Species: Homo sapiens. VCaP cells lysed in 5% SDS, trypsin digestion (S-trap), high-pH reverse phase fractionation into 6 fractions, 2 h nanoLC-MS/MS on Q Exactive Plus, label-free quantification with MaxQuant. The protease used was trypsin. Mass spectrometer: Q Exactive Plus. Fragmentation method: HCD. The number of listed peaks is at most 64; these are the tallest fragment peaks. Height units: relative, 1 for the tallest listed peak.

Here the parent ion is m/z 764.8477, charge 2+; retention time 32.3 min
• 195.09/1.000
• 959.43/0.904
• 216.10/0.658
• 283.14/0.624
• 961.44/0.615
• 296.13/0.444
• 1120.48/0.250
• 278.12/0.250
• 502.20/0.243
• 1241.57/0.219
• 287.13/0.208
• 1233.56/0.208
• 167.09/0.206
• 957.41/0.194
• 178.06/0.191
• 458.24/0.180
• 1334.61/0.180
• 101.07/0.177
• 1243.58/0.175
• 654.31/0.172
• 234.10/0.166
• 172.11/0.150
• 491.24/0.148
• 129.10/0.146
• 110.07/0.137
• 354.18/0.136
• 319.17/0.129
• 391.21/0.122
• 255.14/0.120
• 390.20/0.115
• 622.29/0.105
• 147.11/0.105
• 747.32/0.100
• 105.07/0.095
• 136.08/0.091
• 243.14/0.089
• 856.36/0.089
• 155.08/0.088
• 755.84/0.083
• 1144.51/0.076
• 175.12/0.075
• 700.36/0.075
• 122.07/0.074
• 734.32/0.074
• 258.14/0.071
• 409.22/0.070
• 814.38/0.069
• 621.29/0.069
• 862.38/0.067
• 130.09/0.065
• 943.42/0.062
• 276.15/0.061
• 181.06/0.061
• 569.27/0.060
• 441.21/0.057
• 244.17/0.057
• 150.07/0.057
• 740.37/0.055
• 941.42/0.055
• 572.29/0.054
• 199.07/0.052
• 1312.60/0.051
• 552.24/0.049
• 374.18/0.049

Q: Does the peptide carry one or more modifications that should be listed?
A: No reportable modification.

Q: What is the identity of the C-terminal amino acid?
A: K, lysine.

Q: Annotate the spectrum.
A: 110.07 = imm(H), 129.10 = y1-H2O, 130.09 = y1-NH3, 136.08 = imm(Y), 147.11 = y1, 167.09 = a2, 195.09 = b2, 258.14 = y2-H2O, 276.15 = y2, 278.12 = b3-H2O, 296.13 = b3, 390.20 = y3, 391.21 = b4-H2O, 409.22 = b4, 491.24 = y4, 572.29 = b5, 654.31 = y5, 755.84 = p-H2O^2, 856.36 = y7, 957.41 = y8, 1120.48 = y9, 1233.56 = y10, 1334.61 = y11

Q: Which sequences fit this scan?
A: GHTLYTSDYTNEK
Estimated confidence: near certain

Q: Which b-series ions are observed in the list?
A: b2, b3, b4 and b5.

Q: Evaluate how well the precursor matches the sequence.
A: The expected m/z is 764.8494, making the error -2.2 ppm.